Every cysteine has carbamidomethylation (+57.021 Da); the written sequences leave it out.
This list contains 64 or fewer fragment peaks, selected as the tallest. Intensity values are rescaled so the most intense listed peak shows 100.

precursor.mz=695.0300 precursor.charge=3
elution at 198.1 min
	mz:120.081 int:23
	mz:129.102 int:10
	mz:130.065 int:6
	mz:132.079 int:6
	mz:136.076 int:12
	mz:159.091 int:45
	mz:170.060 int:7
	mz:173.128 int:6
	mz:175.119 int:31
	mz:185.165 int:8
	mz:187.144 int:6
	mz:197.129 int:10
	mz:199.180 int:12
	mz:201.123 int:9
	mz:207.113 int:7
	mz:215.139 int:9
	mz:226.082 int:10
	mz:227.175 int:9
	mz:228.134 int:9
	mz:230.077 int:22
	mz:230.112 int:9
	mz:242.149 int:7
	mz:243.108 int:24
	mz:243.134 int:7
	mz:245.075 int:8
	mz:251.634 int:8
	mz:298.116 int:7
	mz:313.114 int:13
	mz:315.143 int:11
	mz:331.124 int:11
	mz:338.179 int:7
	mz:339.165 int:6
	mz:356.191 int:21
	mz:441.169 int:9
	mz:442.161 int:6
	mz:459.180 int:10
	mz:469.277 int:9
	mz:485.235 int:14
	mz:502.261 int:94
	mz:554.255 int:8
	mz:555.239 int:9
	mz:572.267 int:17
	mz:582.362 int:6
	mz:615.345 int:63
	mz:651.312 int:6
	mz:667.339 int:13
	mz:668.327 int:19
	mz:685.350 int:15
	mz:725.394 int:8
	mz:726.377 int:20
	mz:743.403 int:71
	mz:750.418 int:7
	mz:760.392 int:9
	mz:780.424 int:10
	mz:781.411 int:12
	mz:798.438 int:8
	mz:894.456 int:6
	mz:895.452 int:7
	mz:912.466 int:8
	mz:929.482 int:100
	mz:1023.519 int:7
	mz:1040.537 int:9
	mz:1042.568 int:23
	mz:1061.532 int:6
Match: DNTQLLINQLWQLPTER picked at isotope +1 (40%) / DNTQLLIN[Deamidated]QLWQLPTER (30%) / DNTQLLINQ[Deamidated]LWQLPTER (15%)
Precursor neutral mass: 2082.068 Da (M+1 peak)
What each peak is (best match):
175.119 y1 +R
502.261 y4 +PTE
251.634 y4++
615.345 y5 +L
743.403 y6 +Q
929.482 y7 +W
1042.568 y8 +L
230.077 b2 +DN
331.124 b3 +T
459.180 b4 +Q
572.267 b5 +L
685.350 b6 +L
798.438 b7 +I
1040.537 b9 +NQ
485.235 y4-NH3
725.394 y6-H2O
726.377 y6-NH3
313.114 b3-H2O
441.169 b4-H2O
442.161 b4-NH3
554.255 b5-H2O
555.239 b5-NH3
667.339 b6-H2O
668.327 b6-NH3
780.424 b7-H2O
781.411 b7-NH3
895.452 b8-NH3
1023.519 b9-NH3
199.180 int. LL-CO
227.175 int. LL
228.134 int. IN
230.112 int. TQ
242.149 int. QL
243.108 int. NQ
315.143 int. WQ
356.191 int. INQ
469.277 int. LINQ
159.091 imm. W

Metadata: Sampled organism(s): Homo sapiens. The sample: run type: fraction series; strain: HEK293; material: cells; dose: 250 µg peptide; fraction: 02. Proteolytic enzyme: trypsin. Precursor fragmentation: HCD.